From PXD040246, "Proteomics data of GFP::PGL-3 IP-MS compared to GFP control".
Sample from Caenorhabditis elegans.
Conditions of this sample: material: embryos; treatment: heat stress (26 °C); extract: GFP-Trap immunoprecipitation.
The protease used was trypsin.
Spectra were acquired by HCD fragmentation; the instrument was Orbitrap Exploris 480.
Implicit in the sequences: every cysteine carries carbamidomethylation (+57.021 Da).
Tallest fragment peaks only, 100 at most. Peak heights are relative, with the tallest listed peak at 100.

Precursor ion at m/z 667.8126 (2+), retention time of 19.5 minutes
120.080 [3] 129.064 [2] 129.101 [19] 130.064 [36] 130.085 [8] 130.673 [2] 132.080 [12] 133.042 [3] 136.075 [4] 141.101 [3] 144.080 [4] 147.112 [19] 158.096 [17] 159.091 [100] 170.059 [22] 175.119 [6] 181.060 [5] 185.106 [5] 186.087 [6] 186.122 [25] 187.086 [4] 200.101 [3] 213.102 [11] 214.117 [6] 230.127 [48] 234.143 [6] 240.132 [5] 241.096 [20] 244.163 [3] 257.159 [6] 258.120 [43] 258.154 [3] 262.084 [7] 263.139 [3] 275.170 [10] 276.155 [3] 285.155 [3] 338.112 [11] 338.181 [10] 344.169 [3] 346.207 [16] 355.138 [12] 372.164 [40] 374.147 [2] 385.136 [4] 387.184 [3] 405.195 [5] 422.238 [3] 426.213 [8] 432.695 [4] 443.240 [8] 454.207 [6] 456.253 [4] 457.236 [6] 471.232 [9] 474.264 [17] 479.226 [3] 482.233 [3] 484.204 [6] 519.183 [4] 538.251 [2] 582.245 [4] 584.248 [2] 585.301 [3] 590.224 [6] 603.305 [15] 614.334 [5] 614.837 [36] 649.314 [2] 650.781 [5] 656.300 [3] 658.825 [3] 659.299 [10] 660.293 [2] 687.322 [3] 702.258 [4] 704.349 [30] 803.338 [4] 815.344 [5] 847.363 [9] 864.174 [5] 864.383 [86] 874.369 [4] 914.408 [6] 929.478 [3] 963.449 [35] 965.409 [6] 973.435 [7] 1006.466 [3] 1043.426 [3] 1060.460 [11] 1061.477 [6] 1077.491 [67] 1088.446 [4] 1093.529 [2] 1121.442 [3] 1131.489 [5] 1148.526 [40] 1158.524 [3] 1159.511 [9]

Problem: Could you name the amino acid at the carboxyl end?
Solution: K (lysine).

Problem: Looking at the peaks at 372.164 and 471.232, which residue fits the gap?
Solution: The two peaks differ by 99.068; this matches valine (V), residue mass 99.068.

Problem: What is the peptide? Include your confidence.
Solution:
1. WANVCTEQAQK, probability 99%

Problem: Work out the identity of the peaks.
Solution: 129.101 y1-H2O; 130.085 y1-NH3; 133.042 imm C(cam); 147.112 y1; 159.091 imm W; 186.087 internal AN; 186.122 internal NV-CO; 200.101 internal QA; 214.117 internal NV; 230.127 a2; 257.159 y2-H2O; 258.120 b2; 262.084 internal CT; 275.170 y2; 285.155 internal ANV; 344.169 a3; 346.207 y3; 355.138 b3-NH3; 372.164 b3; 374.147 internal NVC; 432.695 y7^2+; 443.240 a4; 454.207 b4-NH3; 456.253 y4-H2O; 457.236 y4-NH3; 471.232 b4; 474.264 y4; 482.233 y8^2+; 519.183 internal CTEQ; 585.301 y5-H2O; 603.305 y5; 659.299 parent-NH3^2+; 687.322 y6-NH3; 704.349 y6; 847.363 y7-NH3; 864.383 y7; 963.449 y8; 1043.426 b9-NH3; 1077.491 y9; 1148.526 y10